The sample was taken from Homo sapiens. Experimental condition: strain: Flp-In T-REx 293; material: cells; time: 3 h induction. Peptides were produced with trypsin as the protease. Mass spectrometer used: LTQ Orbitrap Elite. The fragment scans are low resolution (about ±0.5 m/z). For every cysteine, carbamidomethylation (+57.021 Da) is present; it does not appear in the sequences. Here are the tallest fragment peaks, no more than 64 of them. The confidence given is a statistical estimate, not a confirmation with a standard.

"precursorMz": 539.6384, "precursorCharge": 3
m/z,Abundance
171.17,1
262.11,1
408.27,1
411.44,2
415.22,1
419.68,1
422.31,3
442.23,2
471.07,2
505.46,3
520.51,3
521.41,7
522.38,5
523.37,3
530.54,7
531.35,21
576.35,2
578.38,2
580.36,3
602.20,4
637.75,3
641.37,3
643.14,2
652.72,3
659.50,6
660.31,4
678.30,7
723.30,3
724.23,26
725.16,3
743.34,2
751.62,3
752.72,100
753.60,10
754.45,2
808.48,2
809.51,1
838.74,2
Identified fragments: 580.36 [y5]; 808.48 [y7 +DL]; 471.07 [y8++ +K[Label:2H(4)]]; 520.51 [y9++ +V]; 659.50 [y11++ +DY]; 724.23 [y12++ +E]; 752.72 [y13++ +G]; 415.22 [b4]; 578.38 [b5 +Y]
Putative peptide: IGEDYVK[Label:2H(4)]DLSQLTK[Label:2H(4)]
Assignment confidence: very high, 99%
Modifications: a SILAC label on K7 and a SILAC label on K14
Bond coverage: 8 of 13
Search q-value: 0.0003
Species: Homo sapiens
Measured neutral mass: 1615.893 Da
Residues the ladder does not order: D8-L9, S10-K14